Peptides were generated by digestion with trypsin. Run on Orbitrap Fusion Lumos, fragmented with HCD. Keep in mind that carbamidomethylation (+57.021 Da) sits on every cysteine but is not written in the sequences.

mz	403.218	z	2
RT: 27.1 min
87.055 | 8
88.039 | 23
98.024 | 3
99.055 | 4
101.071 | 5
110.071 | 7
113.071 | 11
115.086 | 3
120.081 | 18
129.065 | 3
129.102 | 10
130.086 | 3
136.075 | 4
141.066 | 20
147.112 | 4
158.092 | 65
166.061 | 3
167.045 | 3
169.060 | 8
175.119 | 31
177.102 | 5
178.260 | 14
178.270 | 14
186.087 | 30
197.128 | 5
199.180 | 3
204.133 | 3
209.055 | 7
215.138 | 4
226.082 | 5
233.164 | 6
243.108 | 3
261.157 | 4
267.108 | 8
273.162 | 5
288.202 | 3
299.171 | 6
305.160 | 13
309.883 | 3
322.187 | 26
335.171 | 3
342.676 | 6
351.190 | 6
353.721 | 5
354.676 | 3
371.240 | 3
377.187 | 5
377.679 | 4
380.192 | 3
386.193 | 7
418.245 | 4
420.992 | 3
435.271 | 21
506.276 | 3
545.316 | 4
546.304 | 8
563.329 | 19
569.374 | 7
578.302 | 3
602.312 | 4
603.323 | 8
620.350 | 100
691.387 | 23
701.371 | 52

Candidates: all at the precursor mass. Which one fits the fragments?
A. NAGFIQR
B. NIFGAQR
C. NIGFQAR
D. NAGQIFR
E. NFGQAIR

The answer is D. The number of matched b and y ions is 6 for A, 3 for B, 3 for C, 8 for D and 3 for E.

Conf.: 99%
Fragment matches: y1 175.119; y2 322.187; y3 435.271; y4 563.329; y5 620.350; y6 691.387; b2 186.087; b3 243.108; y2-NH3 305.160; y3-NH3 418.245; y4-H2O 545.316; y4-NH3 546.304; y5-NH3 603.323; b2-NH3 169.060; b3-NH3 226.082; a1 87.055; a2 158.092; int(AG) 129.065; int(IF-CO) 233.164; int(IF) 261.157; int(GQI) 299.171; imm(Q) 101.071; imm(F) 120.081